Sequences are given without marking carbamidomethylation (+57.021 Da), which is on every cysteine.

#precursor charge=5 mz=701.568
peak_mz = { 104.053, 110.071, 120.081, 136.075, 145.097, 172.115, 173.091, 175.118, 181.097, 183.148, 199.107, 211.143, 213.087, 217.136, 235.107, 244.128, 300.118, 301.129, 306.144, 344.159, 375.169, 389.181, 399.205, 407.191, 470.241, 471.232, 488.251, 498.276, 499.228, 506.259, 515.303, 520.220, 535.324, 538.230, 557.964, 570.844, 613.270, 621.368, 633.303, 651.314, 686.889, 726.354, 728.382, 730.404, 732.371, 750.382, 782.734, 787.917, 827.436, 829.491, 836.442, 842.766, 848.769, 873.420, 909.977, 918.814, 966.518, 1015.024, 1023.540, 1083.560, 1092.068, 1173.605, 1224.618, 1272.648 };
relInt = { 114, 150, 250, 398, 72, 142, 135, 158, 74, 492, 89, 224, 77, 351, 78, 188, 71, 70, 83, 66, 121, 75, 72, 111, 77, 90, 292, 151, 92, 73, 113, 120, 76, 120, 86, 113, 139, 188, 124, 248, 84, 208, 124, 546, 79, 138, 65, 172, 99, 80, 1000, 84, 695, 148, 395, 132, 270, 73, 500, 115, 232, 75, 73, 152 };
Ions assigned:
m/z 175.118: y1+ +R
m/z 515.303: y4+ +PSR
m/z 535.324: y9++
m/z 570.844: y10++ +A
m/z 621.368: y11++ +T
m/z 686.889: y12++ +M
m/z 730.404: y13++ +S
m/z 787.917: y14++ +D
m/z 836.442: y15++ +P
m/z 557.964: y15+++
m/z 909.977: y16++ +F
m/z 966.518: y17++ +L
m/z 1023.540: y18++ +N
m/z 1092.068: y19++ +H
m/z 728.382: y19+++
m/z 1173.605: y20++ +Y
m/z 782.734: y20+++
m/z 1272.648: y22++ +PT
m/z 848.769: y22+++
m/z 918.814: y24+++ +PL
m/z 488.251: b5+
m/z 651.314: b6+ +Y
m/z 750.382: b7+ +V
m/z 498.276: y4-NH3+
m/z 827.436: y15-H2O++
m/z 1015.024: y18-NH3++
m/z 1083.560: y19-NH3++
m/z 399.205: b4-H2O+
m/z 470.241: b5-H2O+
m/z 633.303: b6-H2O+
m/z 732.371: b7-H2O+
m/z 217.136: a2+
m/z 145.097: internal-TA-CO
m/z 173.091: internal-TA
m/z 181.097: internal-PT-H2O
m/z 183.148: internal-PL-CO
m/z 199.107: internal-PT
m/z 211.143: internal-PL
m/z 213.087: internal-PD
m/z 235.107: internal-AY
m/z 244.128: internal-TAA
m/z 300.118: internal-PDS
m/z 301.129: internal-YH
m/z 306.144: internal-AAY
m/z 407.191: internal-TAAY
m/z 499.228: internal-PTYH
m/z 613.270: internal-PTYHN
m/z 726.354: internal-PTYHNL
m/z 104.053: Imm-M
m/z 110.071: Imm-H
m/z 120.081: Imm-F
m/z 136.075: Imm-Y
Peptide call: MITAAYVPLPTYHNLFPDSMTATQLLVPSRR (99%)
Theoretical neutral mass: 3502.8105 Da
Matched intensity: 89%
Source protein: RNA-binding protein 39 (RBM39, Q14498)
Residues: 500-530
Species: Homo sapiens
Precursor neutral mass: 3502.804 Da

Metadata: Derived from Homo sapiens. Experimental condition: strain: HEK293; material: cells; extract: total proteome; method: SILAC labelling; fraction: 13. The enzyme used for digestion was trypsin. Peptide fragmentation: HCD.